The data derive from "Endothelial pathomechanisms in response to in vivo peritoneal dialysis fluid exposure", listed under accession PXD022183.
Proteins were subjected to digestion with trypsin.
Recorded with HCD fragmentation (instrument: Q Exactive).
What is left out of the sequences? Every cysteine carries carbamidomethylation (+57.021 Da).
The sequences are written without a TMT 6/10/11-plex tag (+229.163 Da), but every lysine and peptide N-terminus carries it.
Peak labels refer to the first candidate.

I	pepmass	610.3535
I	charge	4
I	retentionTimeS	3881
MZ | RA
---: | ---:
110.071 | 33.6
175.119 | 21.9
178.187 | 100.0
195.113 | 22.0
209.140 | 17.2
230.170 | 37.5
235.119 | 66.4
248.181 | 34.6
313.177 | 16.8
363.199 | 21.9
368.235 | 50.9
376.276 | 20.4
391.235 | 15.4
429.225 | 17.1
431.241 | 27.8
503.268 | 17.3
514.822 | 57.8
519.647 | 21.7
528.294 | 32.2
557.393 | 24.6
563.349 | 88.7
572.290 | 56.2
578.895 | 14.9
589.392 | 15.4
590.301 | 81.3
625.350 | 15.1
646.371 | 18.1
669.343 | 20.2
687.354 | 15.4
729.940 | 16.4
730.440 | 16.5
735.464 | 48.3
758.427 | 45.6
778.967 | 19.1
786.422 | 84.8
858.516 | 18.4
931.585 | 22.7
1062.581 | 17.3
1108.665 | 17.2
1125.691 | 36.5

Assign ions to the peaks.
110.071 (imm H) | 175.119 (y1) | 195.113 (int(PP)) | 230.170 (tag ion) | 235.119 (int(PH)) | 368.235 (y6 2+) | 391.235 (int(PVPP)) | 429.225 (int(PPPH)) | 431.241 (int(PPHV)) | 503.268 (b3) | 514.822 (y9 2+) | 528.294 (int(PPPHV)) | 563.349 (y10 2+) | 572.290 (b4-H2O) | 590.301 (b4) | 625.350 (int(PVPPPH)) | 669.343 (b5-H2O) | 687.354 (b5) | 729.940 (y13 2+) | 730.440 (y13 2+ isotope) | 735.464 (y6) | 758.427 (a6) | 786.422 (b6) | 931.585 (y8) | 1108.665 (y10-NH3) | 1125.691 (y10)

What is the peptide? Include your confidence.
DASSPVPPPHVPPPVPPLRPR
Confidence: near certain
Lower-ranked matches: none

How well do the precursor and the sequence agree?
The m/z should be 610.3522 in theory, so the error is +2.1 ppm.

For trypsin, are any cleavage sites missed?
No missed cleavages.

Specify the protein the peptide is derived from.
Sorbin and SH3 domain-containing protein 2 (SORBS2, O94875), residues 163 to 183.